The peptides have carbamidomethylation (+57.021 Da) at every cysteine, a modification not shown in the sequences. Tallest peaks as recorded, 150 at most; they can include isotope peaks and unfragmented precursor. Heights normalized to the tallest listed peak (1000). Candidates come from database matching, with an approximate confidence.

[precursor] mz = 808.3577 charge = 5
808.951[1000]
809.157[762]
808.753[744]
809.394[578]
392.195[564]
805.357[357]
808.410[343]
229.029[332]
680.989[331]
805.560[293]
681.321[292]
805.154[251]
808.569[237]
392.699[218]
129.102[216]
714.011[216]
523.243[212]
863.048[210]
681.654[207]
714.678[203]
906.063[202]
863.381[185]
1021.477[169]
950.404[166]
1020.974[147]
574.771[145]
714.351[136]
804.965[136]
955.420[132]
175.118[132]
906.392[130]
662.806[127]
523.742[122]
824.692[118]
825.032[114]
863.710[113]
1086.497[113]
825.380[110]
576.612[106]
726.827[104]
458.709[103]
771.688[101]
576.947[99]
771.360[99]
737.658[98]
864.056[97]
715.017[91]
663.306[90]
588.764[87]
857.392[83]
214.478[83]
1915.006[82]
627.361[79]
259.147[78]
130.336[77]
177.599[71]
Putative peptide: KDSAQRDDM[+15.9949]IFEDCGDVPSEPKERGDFNHERGER
Probability correct: 60%
Fragment assignments:
y1	175.118
y4^2	259.147
y6^2	392.195
y6^2 isotope	392.699
b8^2	458.709
b10^2	588.764
b12^2	726.827
parent-NH3^5	804.965

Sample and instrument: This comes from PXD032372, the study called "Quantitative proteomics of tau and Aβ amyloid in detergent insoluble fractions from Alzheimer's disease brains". Source organism: Homo sapiens. Sample conditions: material: frontal cortex; clinical group: Alzheimer's disease. The peptides come from proteins digested with Lys-N. The measurements used Orbitrap Eclipse as the mass spectrometer and HCD for fragmentation.